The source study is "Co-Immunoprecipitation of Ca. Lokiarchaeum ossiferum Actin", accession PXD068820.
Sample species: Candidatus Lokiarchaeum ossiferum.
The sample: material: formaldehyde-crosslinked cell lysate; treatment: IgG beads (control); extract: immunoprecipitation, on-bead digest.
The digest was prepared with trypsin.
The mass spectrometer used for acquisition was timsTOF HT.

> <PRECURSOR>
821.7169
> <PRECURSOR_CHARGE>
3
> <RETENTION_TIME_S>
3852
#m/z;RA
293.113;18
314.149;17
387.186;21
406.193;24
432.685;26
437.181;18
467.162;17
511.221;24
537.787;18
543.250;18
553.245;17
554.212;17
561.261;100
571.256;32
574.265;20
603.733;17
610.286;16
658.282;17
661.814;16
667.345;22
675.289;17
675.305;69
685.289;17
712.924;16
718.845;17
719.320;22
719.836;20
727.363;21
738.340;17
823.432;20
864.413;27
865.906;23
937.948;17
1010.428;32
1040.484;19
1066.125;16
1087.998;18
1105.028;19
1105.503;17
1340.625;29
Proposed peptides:
#1 EQQNAFYEILN(-nh3)MPNLNEEQR (15%)
#2 EQQNAFYEILNMPN(-nh3)LNEEQR (15%)
Positional isomers that this scan does not fully resolve.
Assignments under the best match: 561.261 (y4) | 675.305 (y5) | 1340.625 (y11) | 727.363 (y12(2+)) | 571.256 (b5) | 1010.428 (b8) | 543.250 (y4-H2O) | 658.282 (y5-NH3) | 661.814 (y11-H2O(2+)) | 718.845 (y12-NH3(2+)) | 864.413 (y14-H2O(2+)) | 937.948 (y15-H2O(2+)) | 553.245 (b5-H2O) | 554.212 (b5-NH3) | 1105.503 (b9-H2O) | 293.113 (int YE) | 314.149 (int QNA) | 511.221 (int AFYE)